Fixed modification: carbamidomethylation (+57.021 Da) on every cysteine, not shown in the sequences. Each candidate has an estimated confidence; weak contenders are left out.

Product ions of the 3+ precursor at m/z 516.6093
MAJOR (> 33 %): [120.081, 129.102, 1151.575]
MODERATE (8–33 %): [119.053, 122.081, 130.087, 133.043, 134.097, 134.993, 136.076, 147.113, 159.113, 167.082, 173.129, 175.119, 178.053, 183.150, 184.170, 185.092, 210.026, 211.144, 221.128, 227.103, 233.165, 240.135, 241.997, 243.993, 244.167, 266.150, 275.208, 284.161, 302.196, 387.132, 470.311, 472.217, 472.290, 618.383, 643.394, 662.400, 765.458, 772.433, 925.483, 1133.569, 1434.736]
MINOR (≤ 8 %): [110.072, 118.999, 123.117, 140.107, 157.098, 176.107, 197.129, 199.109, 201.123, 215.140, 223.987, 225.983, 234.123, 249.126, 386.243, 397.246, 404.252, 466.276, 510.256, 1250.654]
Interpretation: LPSVPECFTIEKK
Confidence: 99%
Modifications: only the fixed ones
Theoretical neutral mass: 1546.8065 Da
Mass error: -0.3 ppm
Intensity explained: 48%
Backbone bonds with an ion: 10 of 12
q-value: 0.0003
Protein's organism: Saccharomyces cerevisiae
Measured neutral mass: 1546.806 Da
Annotated peaks: 147.113 [y1 +K] | 275.208 [y2 +K] | 404.252 [y3 +E] | 618.383 [y5 +TI] | 765.458 [y6 +F] | 925.483 [y7 +C] | 1151.575 [y9 +PE] | 1250.654 [y10 +V] | 1434.736 [y12 +PS] | 211.144 [b2 +LP] | 397.246 [b4 +SV] | 129.102 [y1-H2O] | 130.087 [y1-NH3] | 386.243 [y3-H2O] | 1133.569 [y9-H2O] | 183.150 [a2] | 266.150 [internal PSV-H2O] | 284.161 [internal PSV] | 387.132 [internal PEC] | 510.256 [internal PSVPE] | 120.081 [immonium F] | 133.043 [immonium C(cam)]

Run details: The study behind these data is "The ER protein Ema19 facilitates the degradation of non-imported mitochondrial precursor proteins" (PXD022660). The study's record names Chlamydomonas reinhardtii and Saccharomyces cerevisiae. Sample details: material: cell lysate; medium: full medium with 2% glucose; extract: GFP-Trap co-immunoprecipitation, on-bead tryptic digest. Digested with trypsin. The spectra were recorded on Q Exactive HF. Multiply charged fragments may be listed at their singly charged m/z, since the data were charge-deconvoluted.